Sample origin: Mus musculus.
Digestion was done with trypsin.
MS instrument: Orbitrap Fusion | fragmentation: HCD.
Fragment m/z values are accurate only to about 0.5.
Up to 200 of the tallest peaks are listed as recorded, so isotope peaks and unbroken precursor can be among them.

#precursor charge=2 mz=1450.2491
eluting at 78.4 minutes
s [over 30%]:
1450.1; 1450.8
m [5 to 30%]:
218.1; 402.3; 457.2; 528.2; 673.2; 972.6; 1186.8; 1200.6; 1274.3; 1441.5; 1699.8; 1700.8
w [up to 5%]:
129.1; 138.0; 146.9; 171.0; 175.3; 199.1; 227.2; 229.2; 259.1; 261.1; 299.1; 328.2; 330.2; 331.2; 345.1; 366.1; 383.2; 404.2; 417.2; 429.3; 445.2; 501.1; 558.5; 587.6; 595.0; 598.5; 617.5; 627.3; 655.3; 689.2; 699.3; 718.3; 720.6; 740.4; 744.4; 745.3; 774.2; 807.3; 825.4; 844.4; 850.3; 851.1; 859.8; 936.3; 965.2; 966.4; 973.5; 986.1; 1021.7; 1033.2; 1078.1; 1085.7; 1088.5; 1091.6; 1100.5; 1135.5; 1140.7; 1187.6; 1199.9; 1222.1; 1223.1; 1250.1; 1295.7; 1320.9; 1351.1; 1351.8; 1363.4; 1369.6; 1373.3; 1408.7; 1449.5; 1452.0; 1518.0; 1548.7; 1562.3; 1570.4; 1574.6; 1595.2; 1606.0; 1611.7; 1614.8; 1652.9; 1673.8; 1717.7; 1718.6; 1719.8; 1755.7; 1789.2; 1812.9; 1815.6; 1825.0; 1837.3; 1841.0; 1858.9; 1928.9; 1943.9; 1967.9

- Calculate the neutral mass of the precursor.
  Taking the proton mass 1.00728 off the m/z and then multiplying by 2 gives 2898.484 Da.

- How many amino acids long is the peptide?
  Length: 27 residues.

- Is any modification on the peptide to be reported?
  The answer is no.

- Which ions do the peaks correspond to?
  y(2) 218.1, y(3) 331.2, y(4) 402.3, y(11) 1088.5, y(16) 1699.8, y(22)²⁺ 1186.8, y(23)²⁺ 1222.1, y(25)²⁺ 1351.1, b(2) 199.1, b(3) 328.2, b(4) 457.2, b(5) 528.2, b(8) 825.4, b(9) 972.6, b(11) 1200.6, y(1)-H2O 129.1, b(13)-H2O 1408.7, a(4) 429.3, precursor-H2O²⁺ 1441.5, b(9) isotope 973.5, y(16) isotope 1700.8

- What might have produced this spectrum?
  VVEEAPSIFLDPETRQAMGEQAVALAK
Probability: 0.99
Competing matches: none